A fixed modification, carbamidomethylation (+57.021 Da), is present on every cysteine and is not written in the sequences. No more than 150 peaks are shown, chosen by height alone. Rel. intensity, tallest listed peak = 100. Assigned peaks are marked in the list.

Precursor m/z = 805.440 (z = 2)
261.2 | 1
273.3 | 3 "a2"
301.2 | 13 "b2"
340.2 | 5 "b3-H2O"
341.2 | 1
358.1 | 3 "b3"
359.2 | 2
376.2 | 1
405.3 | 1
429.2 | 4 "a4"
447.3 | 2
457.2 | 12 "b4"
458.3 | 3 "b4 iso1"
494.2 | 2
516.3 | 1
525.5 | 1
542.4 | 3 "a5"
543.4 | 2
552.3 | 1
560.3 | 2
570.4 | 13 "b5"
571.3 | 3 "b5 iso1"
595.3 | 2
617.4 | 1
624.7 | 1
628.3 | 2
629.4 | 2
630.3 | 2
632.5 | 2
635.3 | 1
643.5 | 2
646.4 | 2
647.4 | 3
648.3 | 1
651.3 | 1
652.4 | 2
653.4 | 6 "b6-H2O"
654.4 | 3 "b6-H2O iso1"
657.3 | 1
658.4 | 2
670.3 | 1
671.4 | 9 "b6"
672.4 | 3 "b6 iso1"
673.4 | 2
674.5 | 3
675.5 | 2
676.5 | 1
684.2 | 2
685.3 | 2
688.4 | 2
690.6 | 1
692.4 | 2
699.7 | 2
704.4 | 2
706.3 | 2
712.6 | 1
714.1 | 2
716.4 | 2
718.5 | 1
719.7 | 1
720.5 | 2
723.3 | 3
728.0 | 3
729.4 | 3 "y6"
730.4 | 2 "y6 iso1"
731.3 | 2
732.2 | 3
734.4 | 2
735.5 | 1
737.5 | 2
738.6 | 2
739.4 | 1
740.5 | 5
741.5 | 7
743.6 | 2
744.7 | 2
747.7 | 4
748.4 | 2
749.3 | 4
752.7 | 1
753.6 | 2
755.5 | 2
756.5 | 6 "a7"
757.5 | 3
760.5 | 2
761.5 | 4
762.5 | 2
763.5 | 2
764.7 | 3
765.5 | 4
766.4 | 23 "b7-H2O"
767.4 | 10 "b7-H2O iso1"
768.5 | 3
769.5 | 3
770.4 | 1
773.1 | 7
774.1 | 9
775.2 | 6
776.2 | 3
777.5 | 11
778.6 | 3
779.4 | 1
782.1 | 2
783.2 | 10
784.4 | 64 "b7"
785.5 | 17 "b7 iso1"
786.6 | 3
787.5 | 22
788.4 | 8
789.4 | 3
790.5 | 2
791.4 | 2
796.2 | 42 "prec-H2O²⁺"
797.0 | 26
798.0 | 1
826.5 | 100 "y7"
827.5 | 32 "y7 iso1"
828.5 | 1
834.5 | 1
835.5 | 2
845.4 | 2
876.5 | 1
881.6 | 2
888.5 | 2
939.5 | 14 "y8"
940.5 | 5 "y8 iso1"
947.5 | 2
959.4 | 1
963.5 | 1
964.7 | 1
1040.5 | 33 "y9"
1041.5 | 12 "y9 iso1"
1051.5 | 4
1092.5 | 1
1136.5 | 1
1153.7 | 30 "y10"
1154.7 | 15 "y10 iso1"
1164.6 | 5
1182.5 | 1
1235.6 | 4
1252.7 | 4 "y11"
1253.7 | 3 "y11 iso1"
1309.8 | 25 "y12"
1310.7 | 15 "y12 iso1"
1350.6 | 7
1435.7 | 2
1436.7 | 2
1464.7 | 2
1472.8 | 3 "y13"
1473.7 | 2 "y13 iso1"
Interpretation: HYGVITLPPNLTER - near certain, 99%
Chemical formula: C73H116N20O21 | Calculated monoisotopic mass: 1608.8624 Da | Bond coverage: 8 of 13 | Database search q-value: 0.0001

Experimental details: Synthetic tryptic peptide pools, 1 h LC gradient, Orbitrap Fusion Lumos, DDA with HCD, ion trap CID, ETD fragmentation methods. Sample details: run type: standard; material: synthetic tryptic peptide pool. Method used for fragmentation: CID. Low-resolution MS/MS; allow 0.5 m/z on fragment masses. Material: synthetic peptides.